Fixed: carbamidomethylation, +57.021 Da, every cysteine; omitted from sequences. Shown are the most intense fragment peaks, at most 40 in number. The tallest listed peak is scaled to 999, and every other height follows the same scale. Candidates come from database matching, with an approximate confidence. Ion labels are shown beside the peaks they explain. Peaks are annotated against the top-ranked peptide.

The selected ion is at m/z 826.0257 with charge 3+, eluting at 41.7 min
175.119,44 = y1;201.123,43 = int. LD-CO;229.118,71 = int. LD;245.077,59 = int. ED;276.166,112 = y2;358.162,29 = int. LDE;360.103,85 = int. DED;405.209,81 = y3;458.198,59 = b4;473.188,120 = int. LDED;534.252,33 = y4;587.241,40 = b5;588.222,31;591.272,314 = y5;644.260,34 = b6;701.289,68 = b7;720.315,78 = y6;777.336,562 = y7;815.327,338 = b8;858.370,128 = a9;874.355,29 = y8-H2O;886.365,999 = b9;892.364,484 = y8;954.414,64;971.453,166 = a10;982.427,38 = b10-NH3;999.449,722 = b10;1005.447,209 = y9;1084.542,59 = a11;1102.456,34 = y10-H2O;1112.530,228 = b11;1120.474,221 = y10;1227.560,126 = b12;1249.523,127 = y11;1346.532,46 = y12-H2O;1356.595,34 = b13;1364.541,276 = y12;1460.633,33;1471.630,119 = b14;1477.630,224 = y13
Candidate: RGEDEGGNAILDEDLDGEGEETR
P(correct): 0.99
Other candidates: none in contention
Molecular formula: C97H154N30O46
Error: -3.3 ppm
Cleavages seen: 19 of 22
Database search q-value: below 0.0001
Protein: DUF221-domain-containing protein (SMACR_01470, A0A8S8ZV74)
Location: 763-785
Species: Sordaria macrospora
Precursor neutral mass: 2475.055 Da
Order not shown by the fragments: R1-D4

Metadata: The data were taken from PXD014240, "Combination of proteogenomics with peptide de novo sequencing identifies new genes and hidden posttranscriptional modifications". The sample under study is from Sordaria macrospora. Recorded for this sample: strain: R19027 (wild type); genotype: wild type; genome: PRJNA391581; material: mycelium; time: 7 days; medium: BMM liquid medium; method: trypsin digestion, pH 8. Proteolysis: trypsin.